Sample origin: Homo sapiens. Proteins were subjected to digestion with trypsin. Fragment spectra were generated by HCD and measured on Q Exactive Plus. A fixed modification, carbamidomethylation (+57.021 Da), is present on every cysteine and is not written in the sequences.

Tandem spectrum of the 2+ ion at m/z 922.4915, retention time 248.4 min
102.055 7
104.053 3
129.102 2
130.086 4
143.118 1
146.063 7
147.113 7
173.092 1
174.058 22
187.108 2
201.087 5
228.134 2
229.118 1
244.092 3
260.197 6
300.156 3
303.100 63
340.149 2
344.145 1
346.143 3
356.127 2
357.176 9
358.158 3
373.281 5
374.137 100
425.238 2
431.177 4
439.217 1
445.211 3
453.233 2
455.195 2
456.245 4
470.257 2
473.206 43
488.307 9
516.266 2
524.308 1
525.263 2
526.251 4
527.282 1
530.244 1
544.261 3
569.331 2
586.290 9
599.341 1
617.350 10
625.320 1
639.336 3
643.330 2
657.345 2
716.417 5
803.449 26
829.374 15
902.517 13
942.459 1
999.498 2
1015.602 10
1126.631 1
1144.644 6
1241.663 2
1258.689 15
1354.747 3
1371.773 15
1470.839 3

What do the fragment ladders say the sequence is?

Precursor m/z 922.4915, charge 2+, neutral mass 1842.968 Da.

y ladder, read from the C-terminal end, beginning with water plus a proton (19.018):
y1 147.113: +128.095 = K
y2 260.197: +113.084 = L/I
y3 373.281: +113.084 = L/I
y4 488.307: +115.026 = D
y5 617.350: +129.043 = E
y6 716.417: +99.067 = V
y7 803.449: +87.032 = S
y8 902.517: +99.068 = V
y9 1015.602: +113.085 = L/I
y10 1144.644: +129.042 = E
y11 1258.689: +114.045 = N
y12 1371.773: +113.084 = L/I
y13 1470.839: +99.066 = V
From: last y ion; to: whole peptide (MH+); difference: 373.14 = a gap of unknown composition

From the N-terminus, the b series, with one proton (1.007) as its origin:
b1 174.058: +173.051 = M with the terminal +42.01
b2 303.100: +129.042 = E
b3 374.137: +71.037 = A
b4 473.206: +99.069 = V
b5 586.290: +113.084 = L/I
b7 829.374: +243.084 = a gap (could be D + Q, or E + N, or G + W, in either order)
b8 942.459: +113.085 = L/I

The match is (+42.01)-MEAVLNELVSVEDLLK (calculated mass 1842.965 Da). The masses do not tell L from I, so that choice is not read from the ladders.

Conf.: 0.99
Ion assignments: 147.113 = y1, 260.197 = y2, 373.281 = y3, 488.307 = y4, 617.350 = y5, 716.417 = y6, 803.449 = y7, 902.517 = y8, 1015.602 = y9, 1144.644 = y10, 1258.689 = y11, 1371.773 = y12, 1470.839 = y13, 174.058 = b1, 303.100 = b2, 374.137 = b3, 473.206 = b4, 586.290 = b5, 829.374 = b7, 942.459 = b8, 129.102 = y1-H2O, 130.086 = y1-NH3, 599.341 = y5-H2O, 1126.631 = y10-H2O, 1241.663 = y11-NH3, 1354.747 = y12-NH3, 356.127 = b3-H2O, 455.195 = b4-H2O, 146.063 = a1, 346.143 = a3, 445.211 = a4, 173.092 = internal EA-CO, 187.108 = internal VS, 201.087 = internal EA, 228.134 = internal LN, 229.118 = internal VE, 244.092 = internal NE, 300.156 = internal EAV, 340.149 = internal EDL-H2O, 344.145 = internal VED, 357.176 = internal LNE, 358.158 = internal EDL, 431.177 = internal SVED, 456.245 = internal VLNE, 470.257 = internal LNEL, 102.055 = Imm-E, 104.053 = Imm-M